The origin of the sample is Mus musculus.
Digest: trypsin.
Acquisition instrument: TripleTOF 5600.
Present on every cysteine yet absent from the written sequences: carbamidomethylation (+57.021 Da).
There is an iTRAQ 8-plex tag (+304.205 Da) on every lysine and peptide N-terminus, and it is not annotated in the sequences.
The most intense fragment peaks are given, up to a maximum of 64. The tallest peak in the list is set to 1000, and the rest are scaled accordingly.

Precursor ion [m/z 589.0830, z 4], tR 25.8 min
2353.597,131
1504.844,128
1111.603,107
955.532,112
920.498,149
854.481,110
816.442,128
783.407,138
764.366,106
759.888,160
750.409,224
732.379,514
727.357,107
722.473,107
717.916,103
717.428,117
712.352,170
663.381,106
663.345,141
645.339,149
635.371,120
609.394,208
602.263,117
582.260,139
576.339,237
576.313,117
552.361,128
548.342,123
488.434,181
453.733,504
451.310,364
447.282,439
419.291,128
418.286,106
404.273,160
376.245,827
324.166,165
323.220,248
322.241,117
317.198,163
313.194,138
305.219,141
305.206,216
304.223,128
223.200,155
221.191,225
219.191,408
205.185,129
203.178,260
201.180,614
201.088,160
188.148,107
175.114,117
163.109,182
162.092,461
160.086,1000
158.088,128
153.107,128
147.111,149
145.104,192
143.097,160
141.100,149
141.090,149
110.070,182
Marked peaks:
451.310,y_1
552.361,y_2
609.394,y_3
722.473,y_4
418.286,y_5^2+
717.428,y_10^2+
1504.844,y_11
376.245,b_1
447.282,b_2
576.339,b_3
750.409,b_5
920.498,b_7
759.888,b_12^2+
816.442,b_13^2+
645.339,b_4-H2O
732.379,b_5-H2O
419.291,a_2
548.342,a_3
Peptide call: AAESSVAPSREELLGTK
Assignment confidence: very high
Molecular formula: C87[13C]14H173N27[15N]2O34; Intensity explained: 32%; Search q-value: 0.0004; Source protein: Small ribosomal subunit protein mS35 (Mrps35, Q8BJZ4); Position in protein: 268-284; Order taken from the database: P8-E12